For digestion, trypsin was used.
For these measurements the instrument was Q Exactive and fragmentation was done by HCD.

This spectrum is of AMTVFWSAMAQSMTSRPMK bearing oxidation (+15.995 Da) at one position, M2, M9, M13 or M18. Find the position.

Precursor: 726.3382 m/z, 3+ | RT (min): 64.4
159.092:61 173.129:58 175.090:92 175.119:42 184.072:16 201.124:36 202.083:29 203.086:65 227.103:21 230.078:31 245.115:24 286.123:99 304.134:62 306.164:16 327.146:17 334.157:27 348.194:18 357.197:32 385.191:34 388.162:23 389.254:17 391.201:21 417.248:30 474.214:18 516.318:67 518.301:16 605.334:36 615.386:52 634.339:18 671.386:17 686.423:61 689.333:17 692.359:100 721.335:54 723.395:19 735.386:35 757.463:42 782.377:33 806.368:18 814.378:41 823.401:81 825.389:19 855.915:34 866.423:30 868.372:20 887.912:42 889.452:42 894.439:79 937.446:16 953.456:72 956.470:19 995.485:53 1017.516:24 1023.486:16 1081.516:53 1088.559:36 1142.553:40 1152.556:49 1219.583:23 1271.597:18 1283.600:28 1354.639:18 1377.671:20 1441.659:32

What is seen for y3 at 391.201, y5 at 634.339 and y6 at 735.386 fits M18 and does not fit M13. A fit to y8 at 953.456, y9 at 1081.516 and y10 at 1152.556 is obtained with M18 and not with M9. Evidence: b2 at 203.086, b3 at 304.134 and y8 at 953.456. Fits M18. Does not fit M2. M18 bears the modification, and the peptide is AMTVFWSAMAQSMTSRPM[+15.9949]K.

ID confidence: 0.99
Fragment annotation: [(159.092, "W immonium"), (175.090, "a2"), (203.086, "b2"), (286.123, "b3-18"), (304.134, "b3"), (348.194, "internal TVF"), (385.191, "b4-18"), (391.201, "y3"), (634.339, "y5"), (671.386, "y6-64"), (689.333, "y13-64^2+"), (721.335, "y13^2+"), (735.386, "y6"), (782.377, "y14-64^2+"), (814.378, "y14^2+"), (855.915, "y15-64^2+"), (866.423, "y7"), (887.912, "y15^2+"), (937.446, "y16^2+"), (953.456, "y8"), (1017.516, "y9-64"), (1081.516, "y9"), (1088.559, "y10-64"), (1152.556, "y10"), (1283.600, "y11"), (1354.639, "y12"), (1377.671, "y13-64"), (1441.659, "y13")]